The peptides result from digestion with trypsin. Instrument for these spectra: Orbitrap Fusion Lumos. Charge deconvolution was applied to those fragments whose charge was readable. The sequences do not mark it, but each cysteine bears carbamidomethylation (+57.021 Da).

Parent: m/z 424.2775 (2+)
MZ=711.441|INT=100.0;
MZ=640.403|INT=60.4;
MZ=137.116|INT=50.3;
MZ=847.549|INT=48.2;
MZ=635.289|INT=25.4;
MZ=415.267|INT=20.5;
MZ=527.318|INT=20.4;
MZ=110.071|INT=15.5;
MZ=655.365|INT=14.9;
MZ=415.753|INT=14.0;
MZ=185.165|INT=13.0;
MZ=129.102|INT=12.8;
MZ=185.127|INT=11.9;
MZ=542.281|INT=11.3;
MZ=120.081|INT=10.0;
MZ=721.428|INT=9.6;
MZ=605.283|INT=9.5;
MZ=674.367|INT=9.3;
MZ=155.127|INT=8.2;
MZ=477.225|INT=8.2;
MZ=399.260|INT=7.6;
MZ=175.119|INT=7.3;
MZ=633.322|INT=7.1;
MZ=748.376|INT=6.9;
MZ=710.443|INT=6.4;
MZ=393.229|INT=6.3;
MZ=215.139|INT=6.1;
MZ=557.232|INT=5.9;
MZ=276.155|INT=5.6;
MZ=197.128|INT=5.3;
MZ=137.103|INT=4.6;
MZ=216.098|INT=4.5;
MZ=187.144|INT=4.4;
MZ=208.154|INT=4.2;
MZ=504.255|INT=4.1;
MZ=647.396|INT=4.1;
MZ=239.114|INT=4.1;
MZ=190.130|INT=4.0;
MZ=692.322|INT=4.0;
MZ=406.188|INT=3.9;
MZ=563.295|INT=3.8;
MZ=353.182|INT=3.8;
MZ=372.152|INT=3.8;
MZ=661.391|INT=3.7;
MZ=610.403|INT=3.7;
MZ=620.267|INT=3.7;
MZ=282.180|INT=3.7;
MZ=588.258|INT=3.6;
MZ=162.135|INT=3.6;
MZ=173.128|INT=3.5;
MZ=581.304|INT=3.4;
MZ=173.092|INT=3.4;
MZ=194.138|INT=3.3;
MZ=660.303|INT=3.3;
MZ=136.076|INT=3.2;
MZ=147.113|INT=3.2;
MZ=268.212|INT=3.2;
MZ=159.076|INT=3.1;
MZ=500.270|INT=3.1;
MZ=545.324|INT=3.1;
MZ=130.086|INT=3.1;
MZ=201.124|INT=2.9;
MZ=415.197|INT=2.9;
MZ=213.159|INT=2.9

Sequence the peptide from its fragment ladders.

Given a precursor m/z of 424.2775 and a charge of 2+, the neutral mass equals 846.540 Da.

y ladder as read from the C-terminus, with water plus a proton (19.018) as the base:
y1 185.127: +166.109 = R(+10.01)
y3 399.260: +214.133 = a gap that fits L/I + T (order open)
y4 527.318: +128.058 = Q
y5 640.403: +113.085 = L/I
y6 711.441: +71.038 = A
The last y ion falls 136.11 short of MH+, which corresponds to K(+8.01)

These singly charged ions give only part of the sequence: K(+8.01)ALQ[214.133 Da]R(+10.01). Each L may be isoleucine.

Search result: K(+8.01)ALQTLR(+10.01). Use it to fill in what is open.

214.133 Da is TL, whose residues add up to 214.132.
Whole peptide: calculated 846.541 Da, measured 846.540.

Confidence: high
Peak labels: y1+ 185.13, y3+ 399.26, y4+ 527.32, y5+ 640.40, y6+ 711.44, b2+ 208.15, prec+ 847.55